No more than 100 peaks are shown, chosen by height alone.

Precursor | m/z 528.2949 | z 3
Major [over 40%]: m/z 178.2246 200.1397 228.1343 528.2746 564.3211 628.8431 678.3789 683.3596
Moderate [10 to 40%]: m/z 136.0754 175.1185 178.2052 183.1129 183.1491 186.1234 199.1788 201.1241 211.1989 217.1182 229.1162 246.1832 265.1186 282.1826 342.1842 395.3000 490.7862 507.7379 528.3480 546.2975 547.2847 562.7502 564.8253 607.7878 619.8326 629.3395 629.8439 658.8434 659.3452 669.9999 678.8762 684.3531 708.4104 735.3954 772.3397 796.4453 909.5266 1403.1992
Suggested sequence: LNVEFALIHK(+114.04)ER
Confidence in the match: very high
Could also be: none found
Modifications: a diglycine remnant of ubiquitin on K10
Formula: C71H115N21O20
Calculated mass: 1581.8627 Da
Intensity explained: 51%
Species: Homo sapiens
Order not fixed by the main ion series: K10-E11
Ions assigned:
175.1185	y1
200.1397	a2
228.1343	b2
342.1842	y4^2
490.7862	y7^2
546.2975	y3
564.3211	y8^2
564.8253	y8^2 iso1
619.8326	y9-18^2
628.8431	y9^2
629.3395	y9^2 iso1
629.8439	y9^2 iso2
678.3789	y10^2
678.8762	y10^2 iso1
683.3596	y4
735.3954	y11^2
796.4453	y5
909.5266	y6

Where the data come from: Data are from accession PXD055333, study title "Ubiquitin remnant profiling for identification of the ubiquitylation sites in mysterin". The specimen is from Homo sapiens. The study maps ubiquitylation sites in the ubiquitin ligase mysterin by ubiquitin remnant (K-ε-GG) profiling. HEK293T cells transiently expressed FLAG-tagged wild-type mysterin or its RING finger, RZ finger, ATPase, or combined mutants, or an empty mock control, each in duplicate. The sample: strain: HEK293T; material: cells; genotype: mysterin wild type overexpression; extract: K-ε-GG ubiquitin remnant peptide enrichment. The peptides result from digestion with trypsin. Setup: Orbitrap Fusion Lumos, HCD.